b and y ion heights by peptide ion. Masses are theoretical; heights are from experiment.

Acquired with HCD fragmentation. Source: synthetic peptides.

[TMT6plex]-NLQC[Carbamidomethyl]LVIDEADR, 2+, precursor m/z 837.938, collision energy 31
175.119:86 <y1>
290.146:2 <y2>
344.213:37 <b1>
361.183:26 <y3>
457.297:26 <b2>
490.226:100 <y4>
585.356:31 <b3>
605.253:12 <y5>
718.337:14 <y6>
745.386:19 <b4>
817.405:15 <y7>
858.471:32 <b5>
930.489:11 <y8>
957.539:43 <b6>
1070.623:22 <b7>
1090.520:25 <y9>
1185.650:61 <b8>
1218.578:22 <y10>
1314.693:16 <b9>
1331.662:17 <y11>
1385.730:4 <b10>
1500.757:37 <b11>

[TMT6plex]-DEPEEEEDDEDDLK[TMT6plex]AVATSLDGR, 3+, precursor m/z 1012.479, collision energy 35
175.119:12 <y1>
232.140:100 <y2>
345.197:41 <b1>
347.167:5 <y3>
460.251:3 <y4>
474.240:49 <b2>
547.283:4 <y5>
571.292:2 <b3>
623.869:6 <y10++>
648.331:5 <y6>
680.411:42 <y11++>
700.335:15 <b4>
719.368:15 <y7>
737.925:23 <y12++>
795.438:5 <y13++>
818.437:12 <y8>
829.378:17 <b5>
859.960:13 <y14++>
889.474:17 <y9>
917.473:13 <y15++>
958.420:10 <b6>
974.987:2 <y16++>
1039.508:4 <y17++>
1073.981:11 <b14++>
1087.463:8 <b7>
1104.029:2 <y18++>
1109.500:9 <b15++>
1159.034:7 <b16++>
1168.551:3 <y19++>
1194.553:4 <b17++>
1245.076:3 <b18++>
1281.598:10 <y21++>
1317.517:15 <b9>
1346.120:3 <y22++>
1359.816:4 <y11>
1431.159:6 <b22++>
1561.586:6 <b11>
1676.613:12 <b12>
1789.697:2 <b13>

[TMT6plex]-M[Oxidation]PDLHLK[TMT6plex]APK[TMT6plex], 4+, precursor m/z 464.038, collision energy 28
237.168:1 <y2++>
376.276:4 <y1>
377.206:4 <b1>
384.594:27 <y6+++>
420.218:19 <b5++>
422.288:100 <y7+++>
437.262:15 <b7+++>
451.315:56 <y4++>
460.941:23 <b8+++>
473.328:36 <y2>
476.760:5 <b6++>
492.982:3 <y9+++>
507.857:68 <y5++>
544.366:9 <y3>
576.387:10 <y6++>
589.285:29 <b3>
632.929:1 <y7++>
702.369:7 <b4>

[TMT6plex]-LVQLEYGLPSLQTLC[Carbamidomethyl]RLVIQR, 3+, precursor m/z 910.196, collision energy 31
175.119:40 <y1>
343.254:59 <b1>
442.323:36 <b2>
515.330:9 <y4>
570.381:26 <b3>
683.465:18 <b4>
792.456:23 <y13++>
812.508:44 <b5>
877.509:48 <y15++>
959.041:50 <y16++>
975.571:13 <b6>
1023.562:44 <y17++>
1032.593:41 <b7>
1080.104:44 <y18++>
1144.133:73 <y19++>
1145.677:45 <b8>
1157.164:21 <b18++>
1193.667:100 <y20++>
1213.706:14 <b19++>
1277.735:29 <b20++>
1286.736:86 <y10>

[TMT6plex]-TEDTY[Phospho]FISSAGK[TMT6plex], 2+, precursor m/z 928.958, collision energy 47
331.218:41 <b1>
376.276:26 <y1>
433.297:30 <y2>
460.260:33 <b2>
504.334:16 <y3>
575.287:100 <b3>
591.366:16 <y4>
676.335:34 <b4>
678.398:23 <y5>
791.482:5 <y6>
919.365:9 <b5>
938.551:3 <y7>
1066.433:6 <b6>

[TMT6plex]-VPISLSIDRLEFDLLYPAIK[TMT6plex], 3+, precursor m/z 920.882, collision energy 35
329.239:100 <b1>
376.276:42 <y1>
410.760:2 <y5++>
426.291:2 <b2>
489.360:18 <y2>
539.375:6 <b3>
560.397:8 <y3>
605.871:5 <b9++>
626.407:5 <b4>
657.450:84 <y4>
662.414:1 <b10++>
726.935:6 <b11++>
739.492:4 <b5>
820.513:24 <y5>
826.524:4 <b6>
854.006:19 <y12++>
857.982:40 <b13++>
914.525:12 <b14++>
933.597:8 <y6>
939.608:3 <b7>
971.067:16 <b15++>
1011.577:3 <y15++>
1046.681:23 <y7>
1052.598:18 <b16++>
1054.635:7 <b8>
1068.119:3 <y16++>
1111.635:7 <y17++>
1136.643:4 <b18++>
1161.708:2 <y8>
1168.177:2 <y18++>
1193.185:2 <b19++>
1216.704:90 <y19++>
1308.776:4 <y9>
1437.819:2 <y10>
1550.903:3 <y11>
1714.958:4 <b13>
1941.126:2 <b15>

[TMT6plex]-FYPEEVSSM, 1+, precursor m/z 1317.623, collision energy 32
377.239:79 <b1>
540.302:100 <b2>
637.355:4 <b3>
766.397:29 <b4>
778.329:12 <y7>
895.440:77 <b5>
941.392:8 <y8>
994.508:31 <b6>
1081.540:17 <b7>
1168.572:6 <b8>

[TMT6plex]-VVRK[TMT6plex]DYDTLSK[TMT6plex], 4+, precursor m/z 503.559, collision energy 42
292.708:4 <b3++>
314.560:1 <b4+++>
329.239:31 <b1>
352.903:100 <b5+++>
376.276:39 <y1>
407.257:5 <b6+++>
428.307:8 <b2>
445.599:76 <b7+++>
463.308:87 <y2>
479.282:5 <b8+++>
516.977:4 <b9+++>
528.850:9 <b5++>
576.392:20 <y3>
610.382:2 <b6++>
667.895:17 <b7++>
677.440:36 <y4>
718.419:3 <b8++>
774.961:2 <b9++>
792.466:4 <y5>
955.530:12 <y6>